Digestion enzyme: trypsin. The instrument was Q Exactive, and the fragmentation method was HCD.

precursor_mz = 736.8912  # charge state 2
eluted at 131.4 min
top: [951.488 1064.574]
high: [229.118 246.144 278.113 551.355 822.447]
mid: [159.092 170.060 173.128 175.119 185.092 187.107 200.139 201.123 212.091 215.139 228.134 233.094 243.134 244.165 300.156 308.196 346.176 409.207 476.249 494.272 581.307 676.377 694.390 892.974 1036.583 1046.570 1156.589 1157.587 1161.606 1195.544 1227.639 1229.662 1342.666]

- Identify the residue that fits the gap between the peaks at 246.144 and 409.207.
  Gap of 163.063 observed, consistent with residue mass 163.063 for tyrosine (Y).

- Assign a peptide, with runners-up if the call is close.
  GLSVHSLQEIYNI [99%]

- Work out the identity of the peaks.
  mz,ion
173.128,int(LS-CO)
187.107,int(SV)
201.123,int(LS)
215.139,int(EI-CO)
228.134,y2-H2O
229.118,y2-NH3
243.134,int(EI)
246.144,y2
278.113,int(YN)
409.207,y3
476.249,b9²⁺
494.272,b5
581.307,b6
676.377,b7-H2O
694.390,b7
822.447,b8
951.488,b9
1036.583,a10
1046.570,b10-H2O
1064.574,b10
1227.639,b11